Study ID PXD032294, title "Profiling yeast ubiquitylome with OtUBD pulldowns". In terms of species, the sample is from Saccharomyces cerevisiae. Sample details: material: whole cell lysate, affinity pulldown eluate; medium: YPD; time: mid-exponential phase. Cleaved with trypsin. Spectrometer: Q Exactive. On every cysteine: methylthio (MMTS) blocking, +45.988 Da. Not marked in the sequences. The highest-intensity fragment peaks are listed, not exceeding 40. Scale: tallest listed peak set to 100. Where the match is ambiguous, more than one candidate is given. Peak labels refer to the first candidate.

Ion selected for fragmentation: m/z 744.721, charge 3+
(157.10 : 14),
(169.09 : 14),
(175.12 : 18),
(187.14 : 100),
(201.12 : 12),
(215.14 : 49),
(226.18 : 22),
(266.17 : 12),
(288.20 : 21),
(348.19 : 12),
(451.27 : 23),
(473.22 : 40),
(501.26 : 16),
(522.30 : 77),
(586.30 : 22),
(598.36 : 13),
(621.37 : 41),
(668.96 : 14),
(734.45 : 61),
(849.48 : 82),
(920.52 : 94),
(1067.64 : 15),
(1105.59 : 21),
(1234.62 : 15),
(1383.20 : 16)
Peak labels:
m/z 175.12: y1 +R
m/z 288.20: y2 +I
m/z 451.27: y3 +Y
m/z 522.30: y4 +A
m/z 621.37: y5 +V
m/z 734.45: y6 +L
m/z 849.48: y7 +D
m/z 920.52: y8 +A
m/z 1105.59: y10 +NA
m/z 215.14: b2 +TL
m/z 473.22: b4 +EE
m/z 586.30: b5 +I
m/z 187.14: a2
m/z 348.19: int(AYI)
Rank 1: TLEEIVQNAENAADLVAYIR 0.99
PTMs: none; Molecular formula: C97H158N26O34; Intensity explained: 80%; Bond coverage: 12 of 19; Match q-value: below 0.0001; Protein: Lipid droplet hydrolase 1 (LDH1, P38139); Residues whose order the peaks leave open: T1-L2, V6-E10, N11-A12